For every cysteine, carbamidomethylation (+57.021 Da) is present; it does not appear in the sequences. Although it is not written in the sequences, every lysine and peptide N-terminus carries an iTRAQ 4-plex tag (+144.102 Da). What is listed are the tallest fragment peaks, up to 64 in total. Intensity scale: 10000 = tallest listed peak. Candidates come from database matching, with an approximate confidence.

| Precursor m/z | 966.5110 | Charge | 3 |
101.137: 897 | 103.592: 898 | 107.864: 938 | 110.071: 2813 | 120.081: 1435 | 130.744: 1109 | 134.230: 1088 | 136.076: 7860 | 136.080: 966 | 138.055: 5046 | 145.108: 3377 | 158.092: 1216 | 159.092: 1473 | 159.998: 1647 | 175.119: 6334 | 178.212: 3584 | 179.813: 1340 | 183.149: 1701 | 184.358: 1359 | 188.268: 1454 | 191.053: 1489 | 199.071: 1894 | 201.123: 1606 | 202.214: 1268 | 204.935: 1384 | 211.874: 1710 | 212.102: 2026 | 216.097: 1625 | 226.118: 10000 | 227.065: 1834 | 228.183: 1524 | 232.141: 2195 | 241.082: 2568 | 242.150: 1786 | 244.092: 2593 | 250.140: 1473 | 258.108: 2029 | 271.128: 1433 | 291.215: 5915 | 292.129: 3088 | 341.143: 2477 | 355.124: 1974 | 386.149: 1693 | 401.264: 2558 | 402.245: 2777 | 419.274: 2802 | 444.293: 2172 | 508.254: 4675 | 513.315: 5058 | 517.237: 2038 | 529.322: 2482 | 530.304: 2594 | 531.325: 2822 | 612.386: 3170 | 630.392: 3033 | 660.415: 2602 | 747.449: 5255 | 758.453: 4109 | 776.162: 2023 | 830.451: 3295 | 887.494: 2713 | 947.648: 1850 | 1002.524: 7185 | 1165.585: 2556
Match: VLSSVQEDYPQYQEVLQSIQQK, probability 99%
Modifications: only the fixed ones
Elemental formula: C123[13C]6H205N31[15N]2O42
Error: +1.7 ppm
Bonds covered: 11 of 21
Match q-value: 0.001
Fragment matches: 291.215 = y1, 419.274 = y2, 660.415 = y4, 747.449 = y5, 444.293 = b3, 531.325 = b4, 630.392 = b5, 758.453 = b6, 887.494 = b7, 1002.524 = b8, 1165.585 = b9, 401.264 = y2-H2O, 402.245 = y2-NH3, 529.322 = y3-H2O, 530.304 = y3-NH3, 513.315 = b4-H2O, 612.386 = b5-H2O, 517.237 = internal PQYQ, 136.076 = Y immonium, 145.108 = tag ion

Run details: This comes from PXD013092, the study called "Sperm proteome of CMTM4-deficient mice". Sample from Mus musculus. The sample: material: sperm; itraq mix: Cmtm4 knockout and wild type. Proteins were proteolysed with trypsin. The instrument was Q Exactive.